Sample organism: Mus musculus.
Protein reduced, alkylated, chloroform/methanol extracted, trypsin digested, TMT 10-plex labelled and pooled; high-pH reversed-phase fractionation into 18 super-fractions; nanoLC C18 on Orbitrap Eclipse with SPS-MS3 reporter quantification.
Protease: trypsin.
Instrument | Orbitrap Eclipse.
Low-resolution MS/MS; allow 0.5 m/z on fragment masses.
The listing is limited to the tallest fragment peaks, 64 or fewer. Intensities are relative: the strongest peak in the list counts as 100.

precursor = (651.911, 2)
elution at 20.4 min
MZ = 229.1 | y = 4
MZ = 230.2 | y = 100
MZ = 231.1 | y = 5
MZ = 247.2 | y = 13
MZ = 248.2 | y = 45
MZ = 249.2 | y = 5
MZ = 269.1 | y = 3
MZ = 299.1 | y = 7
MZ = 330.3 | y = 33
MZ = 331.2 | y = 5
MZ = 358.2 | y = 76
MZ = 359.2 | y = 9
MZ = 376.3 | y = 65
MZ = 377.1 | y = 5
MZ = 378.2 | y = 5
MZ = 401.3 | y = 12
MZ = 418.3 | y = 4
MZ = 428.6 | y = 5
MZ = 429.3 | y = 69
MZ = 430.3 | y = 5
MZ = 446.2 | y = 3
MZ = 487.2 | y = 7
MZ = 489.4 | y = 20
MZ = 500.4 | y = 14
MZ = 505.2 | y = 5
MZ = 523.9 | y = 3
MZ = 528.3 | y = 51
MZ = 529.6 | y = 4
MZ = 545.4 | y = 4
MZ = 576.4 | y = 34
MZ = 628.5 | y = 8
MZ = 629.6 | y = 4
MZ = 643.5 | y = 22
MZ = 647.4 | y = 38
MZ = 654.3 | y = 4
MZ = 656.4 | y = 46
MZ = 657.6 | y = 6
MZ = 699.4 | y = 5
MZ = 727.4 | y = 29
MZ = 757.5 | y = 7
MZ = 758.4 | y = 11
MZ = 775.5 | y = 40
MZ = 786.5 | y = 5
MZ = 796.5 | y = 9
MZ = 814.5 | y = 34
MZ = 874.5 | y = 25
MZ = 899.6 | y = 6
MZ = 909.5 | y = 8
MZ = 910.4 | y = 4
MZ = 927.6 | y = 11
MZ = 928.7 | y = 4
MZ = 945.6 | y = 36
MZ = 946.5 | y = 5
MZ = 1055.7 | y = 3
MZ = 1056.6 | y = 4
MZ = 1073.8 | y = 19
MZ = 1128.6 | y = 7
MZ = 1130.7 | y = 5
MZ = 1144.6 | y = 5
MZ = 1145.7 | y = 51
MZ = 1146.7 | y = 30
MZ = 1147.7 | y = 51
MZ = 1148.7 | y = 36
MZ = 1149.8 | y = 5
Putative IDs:
  (tmt)-QAVQASIK(tmt), probability 99%
Mods: a TMT 6/10/11-plex tag on the N-terminus and a TMT 6/10/11-plex tag on K8
Elemental formula: C52[13C]8H105N13[15N]2O16
Protein: N-acetylgalactosaminyltransferase 7 (Galnt7, Q80VA0)
Species: Mus musculus
Order not fixed by the main ion series: none
Annotated peaks:
y1: 376.3
y2: 489.4
y3: 576.4
y4: 647.4
y5: 775.5
y6: 874.5
y7: 945.6
b1: 358.2
b2: 429.3
b3: 528.3
b4: 656.4
b5: 727.4
b6: 814.5
b7: 927.6
y5-H2O: 757.5
y5-NH3: 758.4
b6-H2O: 796.5
b7-H2O: 909.5
a1: 330.3
a2: 401.3
a3: 500.4
a5: 699.4
a6: 786.5
a7: 899.6
b1 isotope: 359.2
y1 isotope: 377.1
b2 isotope: 430.3
b4 isotope: 657.6
b7 isotope: 928.7
y7 isotope: 946.5